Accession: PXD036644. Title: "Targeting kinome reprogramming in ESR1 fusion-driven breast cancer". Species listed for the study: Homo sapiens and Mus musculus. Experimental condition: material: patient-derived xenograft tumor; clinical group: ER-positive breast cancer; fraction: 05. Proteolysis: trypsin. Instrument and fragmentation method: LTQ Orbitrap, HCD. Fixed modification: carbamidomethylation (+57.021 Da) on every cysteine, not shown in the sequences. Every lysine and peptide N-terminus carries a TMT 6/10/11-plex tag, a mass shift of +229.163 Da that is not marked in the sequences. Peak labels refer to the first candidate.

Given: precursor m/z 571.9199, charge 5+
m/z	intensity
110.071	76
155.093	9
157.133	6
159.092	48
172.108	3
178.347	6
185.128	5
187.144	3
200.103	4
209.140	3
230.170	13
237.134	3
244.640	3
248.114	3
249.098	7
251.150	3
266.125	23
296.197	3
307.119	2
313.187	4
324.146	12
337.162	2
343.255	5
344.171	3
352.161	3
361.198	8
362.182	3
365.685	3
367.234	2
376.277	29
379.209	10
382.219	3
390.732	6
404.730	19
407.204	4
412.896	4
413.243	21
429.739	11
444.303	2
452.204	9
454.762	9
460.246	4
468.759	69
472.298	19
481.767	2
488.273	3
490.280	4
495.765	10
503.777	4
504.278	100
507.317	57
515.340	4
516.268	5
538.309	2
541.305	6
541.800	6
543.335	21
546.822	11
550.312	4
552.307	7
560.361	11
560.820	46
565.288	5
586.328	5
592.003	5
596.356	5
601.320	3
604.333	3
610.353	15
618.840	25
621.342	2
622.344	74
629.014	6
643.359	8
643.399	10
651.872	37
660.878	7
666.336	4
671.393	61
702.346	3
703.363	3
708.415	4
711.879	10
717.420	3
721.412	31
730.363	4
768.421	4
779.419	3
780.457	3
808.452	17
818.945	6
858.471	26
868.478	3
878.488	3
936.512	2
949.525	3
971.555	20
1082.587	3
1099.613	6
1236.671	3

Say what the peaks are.
376.277 y1 +K
507.317 y2 +M
622.344 y3 +D
721.412 y4 +V
858.471 y5 +H
429.739 y5 2+
971.555 y6 +L
1099.613 y7 +Q
550.312 y7 2+
1236.671 y8 +H
618.840 y8 2+
412.896 y8 3+
711.879 y9 2+ +W
768.421 y10 2+ +L
818.945 y11 2+ +T
868.478 y12 2+ +V
343.255 b1 +L
472.298 b2 +E
543.335 b3 +A
671.393 b4 +Q
808.452 b5 +H
404.730 b5 2+
936.512 b6 +Q
468.759 b6 2+
504.278 b7 2+ +A
560.820 b8 2+ +L
610.353 b9 2+ +V
660.878 b10 2+ +T
717.420 b11 2+ +L
586.328 b13 3+ +WH
629.014 b14 3+ +Q
604.333 y3-H2O
1082.587 y7-NH3
541.305 y7-H2O 2+
541.800 y7-NH3 2+
703.363 y9-NH3 2+
460.246 b6-NH3 2+
495.765 b7-NH3 2+
552.307 b8-NH3 2+
651.872 b10-H2O 2+
708.415 b11-H2O 2+
444.303 a2
515.340 a3
643.399 a4
780.457 a5
157.133 int(AL-CO)
172.108 int(AQ-CO)
185.128 int(AL)
200.103 int(AQ)
209.140 int(HV-CO)
237.134 int(HV)
251.150 int(LH)
266.125 int(QH)
313.187 int(QAL)
324.146 int(WH)
337.162 int(AQH)
352.161 int(HVD)
379.209 int(HQL)
452.204 int(WHQ)
516.268 int(HQLH)
565.288 int(LWHQ)
110.071 imm H
159.092 imm W
230.170 tag ion

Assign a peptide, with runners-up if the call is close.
{"LEAQHQALVTLWHQLHVDMK": "99%"}

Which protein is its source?
Plectin (PLEC, Q15149, Homo sapiens), residues 1009 to 1028; the same sequence is also encoded elsewhere (other genes: 1).

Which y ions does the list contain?
y1, y2, y3, y4, y5, y6, y7, y8, y9, y10, y11 and y12.